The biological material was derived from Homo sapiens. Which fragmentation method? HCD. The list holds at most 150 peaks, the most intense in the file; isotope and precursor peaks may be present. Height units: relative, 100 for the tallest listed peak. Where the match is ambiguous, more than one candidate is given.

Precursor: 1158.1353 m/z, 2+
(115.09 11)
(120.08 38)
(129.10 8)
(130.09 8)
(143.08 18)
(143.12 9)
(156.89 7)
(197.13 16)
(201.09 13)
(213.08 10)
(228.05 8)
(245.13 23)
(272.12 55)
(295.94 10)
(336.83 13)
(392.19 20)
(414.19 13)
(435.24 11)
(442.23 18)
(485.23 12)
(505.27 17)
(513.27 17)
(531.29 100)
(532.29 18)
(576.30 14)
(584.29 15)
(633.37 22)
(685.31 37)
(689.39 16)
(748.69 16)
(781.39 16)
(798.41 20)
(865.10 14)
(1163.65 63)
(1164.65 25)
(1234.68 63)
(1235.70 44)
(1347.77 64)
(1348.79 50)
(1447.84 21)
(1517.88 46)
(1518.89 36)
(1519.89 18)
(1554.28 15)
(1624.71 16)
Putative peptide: AAEIGADGIAVIAPFFLKPWTK
Confidence: 90%
PTMs: none; Elemental formula: C112H171N25O28; Mass error: -7.1 ppm; Explained intensity: 71%; Bonds covered: 9 of 21; Source protein: N-acetylneuraminate lyase (NPL, Q9BXD5); Organism: Homo sapiens; Measured neutral mass: 2314.256 Da
Peak annotations: y4 (531.29) | y9 (1163.65) | y10 +A (1234.68) | y11 +I (1347.77) | y13 +AV (1517.88) | b2 +AA (143.08) | b3 +E (272.12) | b5 +IG (442.23) | b8 +ADG (685.31) | y1-H2O (129.10) | y1-NH3 (130.09) | y4-H2O (513.27) | a2 (115.09) | internal-AE (201.09) | internal-PF (245.13) | internal-PFF (392.19) | internal-PFFL (505.27) | internal-PFFLK (633.37) | immonium F (120.08) | y4+i (532.29) | y9+i (1164.65) | y11+i (1348.79) | y13+i (1518.89) | y13+2i (1519.89)